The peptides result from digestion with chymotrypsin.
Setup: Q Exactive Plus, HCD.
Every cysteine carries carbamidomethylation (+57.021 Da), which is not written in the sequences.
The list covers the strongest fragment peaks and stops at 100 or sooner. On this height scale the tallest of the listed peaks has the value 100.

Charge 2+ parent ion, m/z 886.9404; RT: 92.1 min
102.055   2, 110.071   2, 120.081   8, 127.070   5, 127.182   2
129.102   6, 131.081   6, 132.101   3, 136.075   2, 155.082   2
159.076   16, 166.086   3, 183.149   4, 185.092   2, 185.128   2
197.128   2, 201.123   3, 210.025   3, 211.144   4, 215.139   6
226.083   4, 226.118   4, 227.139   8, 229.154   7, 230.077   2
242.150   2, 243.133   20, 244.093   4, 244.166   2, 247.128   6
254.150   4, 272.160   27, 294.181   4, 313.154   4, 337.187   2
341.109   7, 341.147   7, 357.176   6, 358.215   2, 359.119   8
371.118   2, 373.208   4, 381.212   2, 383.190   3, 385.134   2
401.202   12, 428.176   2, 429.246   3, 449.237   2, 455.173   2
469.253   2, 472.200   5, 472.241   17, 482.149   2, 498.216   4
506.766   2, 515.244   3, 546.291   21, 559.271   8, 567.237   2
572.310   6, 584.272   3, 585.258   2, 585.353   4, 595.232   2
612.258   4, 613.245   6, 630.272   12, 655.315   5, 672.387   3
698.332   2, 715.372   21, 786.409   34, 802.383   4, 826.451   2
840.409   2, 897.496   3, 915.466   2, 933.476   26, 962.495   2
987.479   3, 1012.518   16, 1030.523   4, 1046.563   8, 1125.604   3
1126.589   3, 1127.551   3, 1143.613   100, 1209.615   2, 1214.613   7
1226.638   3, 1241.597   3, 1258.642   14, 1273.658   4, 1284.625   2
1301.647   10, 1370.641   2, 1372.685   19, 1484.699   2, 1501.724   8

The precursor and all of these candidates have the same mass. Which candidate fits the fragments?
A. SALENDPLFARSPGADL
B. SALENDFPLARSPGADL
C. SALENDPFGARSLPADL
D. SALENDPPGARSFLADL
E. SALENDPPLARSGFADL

Best fit: A

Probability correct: 99%
Peak assignments:
- y1, 132.101
- y2, 247.128
- y5, 472.241
- y6, 559.271
- y7, 715.372
- y8, 786.409
- y9, 933.476
- y10, 1046.563
- y11, 1143.613
- y11^2, 572.310
- y12, 1258.642
- y13, 1372.685
- y14, 1501.724
- b2, 159.076
- b3, 272.160
- b4, 401.202
- b5, 515.244
- b6, 630.272
- b8, 840.409
- b9, 987.479
- b11, 1214.613
- b12, 1301.647
- y4-18, 357.176
- y9-18, 915.466
- y11-18, 1125.604
- y11-17, 1126.589
- y14-17, 1484.699
- b3-18, 254.150
- b4-18, 383.190
- b5-17, 498.216
- b6-18, 612.258
- b6-17, 613.245
- b12-17, 1284.625
- a2, 131.081
- a3, 244.166
- a4, 373.208
- a12, 1273.658
- internal PG, 155.082
- internal PL-28, 183.149
- internal SP, 185.092
- internal AL, 185.128
- internal PL, 211.144
- internal LE-28, 215.139
- internal EN-18, 226.083
- internal PGA, 226.118
- internal ND, 230.077
- internal LE, 243.133
- internal EN, 244.093
- internal END-18, 341.109
- internal PGAD, 341.147
- internal PLF, 358.215
- internal END, 359.119
- internal PLFA, 429.246
- internal LEND, 472.200
- internal PLFAR, 585.353
- Imm-E, 102.055
- Imm-F, 120.081